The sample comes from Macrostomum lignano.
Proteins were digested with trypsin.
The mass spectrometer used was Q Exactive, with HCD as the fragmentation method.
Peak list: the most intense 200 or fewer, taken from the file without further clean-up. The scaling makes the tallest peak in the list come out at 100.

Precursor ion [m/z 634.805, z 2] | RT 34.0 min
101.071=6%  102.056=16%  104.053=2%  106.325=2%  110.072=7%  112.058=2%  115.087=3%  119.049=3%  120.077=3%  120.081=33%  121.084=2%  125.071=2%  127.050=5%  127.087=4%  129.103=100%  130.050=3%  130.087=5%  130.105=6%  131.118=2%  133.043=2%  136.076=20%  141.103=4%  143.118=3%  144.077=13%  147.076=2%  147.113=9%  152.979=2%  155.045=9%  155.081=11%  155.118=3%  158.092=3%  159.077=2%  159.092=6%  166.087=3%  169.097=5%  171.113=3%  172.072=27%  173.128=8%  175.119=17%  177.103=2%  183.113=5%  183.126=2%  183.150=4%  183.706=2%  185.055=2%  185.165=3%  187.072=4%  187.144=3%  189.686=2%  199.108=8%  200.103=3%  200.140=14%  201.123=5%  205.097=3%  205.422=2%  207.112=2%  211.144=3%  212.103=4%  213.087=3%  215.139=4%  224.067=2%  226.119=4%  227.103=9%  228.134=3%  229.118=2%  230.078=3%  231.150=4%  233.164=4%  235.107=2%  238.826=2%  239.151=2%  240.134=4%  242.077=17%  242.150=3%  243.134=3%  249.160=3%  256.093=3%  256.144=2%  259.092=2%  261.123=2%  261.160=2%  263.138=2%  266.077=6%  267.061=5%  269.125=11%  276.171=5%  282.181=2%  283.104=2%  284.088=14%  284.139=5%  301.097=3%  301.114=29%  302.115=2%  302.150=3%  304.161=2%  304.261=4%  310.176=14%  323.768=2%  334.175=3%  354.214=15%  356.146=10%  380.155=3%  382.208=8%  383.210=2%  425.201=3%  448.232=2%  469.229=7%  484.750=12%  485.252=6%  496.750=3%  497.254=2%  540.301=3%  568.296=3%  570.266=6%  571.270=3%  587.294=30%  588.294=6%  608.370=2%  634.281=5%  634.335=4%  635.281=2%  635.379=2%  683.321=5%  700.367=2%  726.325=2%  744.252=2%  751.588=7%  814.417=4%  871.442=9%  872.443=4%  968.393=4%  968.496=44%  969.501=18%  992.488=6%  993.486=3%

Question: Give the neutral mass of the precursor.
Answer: The value is 1267.595 Da, the product of (m/z − 1.00728) and 2.

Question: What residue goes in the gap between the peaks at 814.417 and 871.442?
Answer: Here the gap is 57.025, a match for glycine (G) with its residue mass of 57.021.

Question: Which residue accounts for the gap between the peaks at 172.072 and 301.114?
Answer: The observed gap, 129.042, agrees with the residue mass of glutamate (E), 129.043.

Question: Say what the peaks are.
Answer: 175.119 = y1 +R, 304.161 = y2 +E, 587.294 = y4 +PW, 814.417 = y7 +GGI, 871.442 = y8 +G, 968.496 = y9 +P, 484.750 = y9^2, 172.072 = b2 +NG, 301.114 = b3 +E, 158.092 = y1-17, 570.266 = y4-17, 155.045 = b2-17, 283.104 = b3-18, 284.088 = b3-17, 380.155 = b4-18, 144.077 = a2, 212.103 = int(PGG), 228.134 = int(GGI), 269.125 = int(PGGG), 382.208 = int(PGGGI), 102.056 = immonium E, 159.092 = immonium W, 302.115 = b3 13C, 383.210 = int(PGGGI) 13C, 485.252 = y9^2 13C, 571.270 = y4-17 13C, 588.294 = y4 13C, 872.443 = y8 13C, 969.501 = y9 13C

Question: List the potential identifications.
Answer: NGEPGGGIPWER, very strong, 99%

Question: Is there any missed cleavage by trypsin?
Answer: It has none.

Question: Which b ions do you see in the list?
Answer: b2 and b3.